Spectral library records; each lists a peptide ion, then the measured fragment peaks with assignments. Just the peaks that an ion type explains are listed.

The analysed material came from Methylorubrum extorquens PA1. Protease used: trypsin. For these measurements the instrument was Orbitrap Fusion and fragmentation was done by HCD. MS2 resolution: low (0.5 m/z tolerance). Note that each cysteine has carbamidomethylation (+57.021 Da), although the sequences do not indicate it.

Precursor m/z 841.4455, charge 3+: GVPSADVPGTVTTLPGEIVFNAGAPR
	Masse 120.2 Int. 2018 <immonium F>
	Masse 129.2 Int. 2056 <a2>
	Masse 157.2 Int. 1290 <b2>
	Masse 175.2 Int. 1837 <y1>
	Masse 272.2 Int. 6543 <y2>
	Masse 343.2 Int. 5063 <y3>
	Masse 400.2 Int. 3855 <y4>
	Masse 401.2 Int. 1323 <y4 M+1>
	Masse 412.4 Int. 2244 <b5>
	Masse 471.3 Int. 3259 <y5>
	Masse 509.3 Int. 1362 <b6-H2O>
	Masse 527.3 Int. 2443 <b6>
	Masse 585.4 Int. 5522 <y6>
	Masse 586.4 Int. 1495 <y6 M+1>
	Masse 598.4 Int. 1978 <a7>
	Masse 614.4 Int. 6196 <y12^2>
	Masse 626.4 Int. 4424 <b7>
	Masse 627.4 Int. 1980 <b7 M+1>
	Masse 725.5 Int. 1802 <b16^2>
	Masse 732.5 Int. 10000 <y7>
	Masse 733.5 Int. 4187 <y7 M+1>
	Masse 780.5 Int. 3442 <b9>
	Masse 831.6 Int. 7729 <y8>
	Masse 832.5 Int. 4275 <y8 M+1>
	Masse 944.6 Int. 2930 <y9>
	Masse 945.6 Int. 1871 <y9 M+1>
	Masse 949.3 Int. 2581 <y19^2>
	Masse 1073.6 Int. 1188 <y10>
	Masse 1130.7 Int. 1637 <y11>
	Masse 1131.6 Int. 1196 <y11 M+1>
	Masse 1227.7 Int. 8940 <y12>
	Masse 1295.7 Int. 1354 <b14>
ID confidence: 99%